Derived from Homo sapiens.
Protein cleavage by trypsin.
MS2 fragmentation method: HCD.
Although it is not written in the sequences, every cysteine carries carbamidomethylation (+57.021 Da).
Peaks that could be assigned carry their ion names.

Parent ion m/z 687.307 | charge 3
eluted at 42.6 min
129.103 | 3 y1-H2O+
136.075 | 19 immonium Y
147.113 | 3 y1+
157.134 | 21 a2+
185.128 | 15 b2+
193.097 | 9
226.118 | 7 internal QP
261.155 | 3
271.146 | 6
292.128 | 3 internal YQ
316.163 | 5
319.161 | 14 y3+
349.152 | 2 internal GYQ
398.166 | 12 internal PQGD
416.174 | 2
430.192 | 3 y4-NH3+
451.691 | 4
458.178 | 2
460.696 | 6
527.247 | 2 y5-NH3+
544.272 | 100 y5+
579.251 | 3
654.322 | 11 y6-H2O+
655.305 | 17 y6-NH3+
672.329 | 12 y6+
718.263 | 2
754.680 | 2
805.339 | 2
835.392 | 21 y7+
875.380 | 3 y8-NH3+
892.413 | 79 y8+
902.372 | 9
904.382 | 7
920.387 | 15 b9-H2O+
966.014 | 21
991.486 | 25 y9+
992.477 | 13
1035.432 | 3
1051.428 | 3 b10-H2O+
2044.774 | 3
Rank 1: ALMM[Oxidation]ESGTTMVGYQPQGDK (low, 60%); else ALMMESGTTM[Oxidation]VGYQPQGDK (very low, 35%)
From protein: Glutamate decarboxylase 1 (GAD1, Q99259)
Position in protein: 544-562
Neutral mass: 2058.899 Da